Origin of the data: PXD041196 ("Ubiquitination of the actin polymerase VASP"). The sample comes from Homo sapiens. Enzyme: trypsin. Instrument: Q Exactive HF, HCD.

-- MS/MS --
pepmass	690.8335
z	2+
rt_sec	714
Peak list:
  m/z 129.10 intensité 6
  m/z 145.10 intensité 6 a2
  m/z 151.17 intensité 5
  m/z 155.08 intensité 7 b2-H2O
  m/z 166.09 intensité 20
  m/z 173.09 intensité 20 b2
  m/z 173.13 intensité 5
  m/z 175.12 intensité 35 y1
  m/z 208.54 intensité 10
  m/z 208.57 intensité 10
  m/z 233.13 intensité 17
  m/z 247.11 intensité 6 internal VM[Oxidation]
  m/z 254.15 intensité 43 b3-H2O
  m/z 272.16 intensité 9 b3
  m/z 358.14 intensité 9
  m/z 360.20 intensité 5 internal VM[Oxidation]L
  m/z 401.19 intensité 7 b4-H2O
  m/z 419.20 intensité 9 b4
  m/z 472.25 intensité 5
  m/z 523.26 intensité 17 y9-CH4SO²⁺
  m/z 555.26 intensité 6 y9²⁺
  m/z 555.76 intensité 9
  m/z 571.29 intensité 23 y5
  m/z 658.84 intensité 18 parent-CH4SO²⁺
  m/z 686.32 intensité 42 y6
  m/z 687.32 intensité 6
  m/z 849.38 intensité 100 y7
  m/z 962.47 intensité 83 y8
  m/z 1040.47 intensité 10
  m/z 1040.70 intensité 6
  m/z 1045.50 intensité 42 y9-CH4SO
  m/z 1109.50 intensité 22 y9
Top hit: ATVM[Oxidation]LYDD[Dehydrated]GNKR, probability 0.80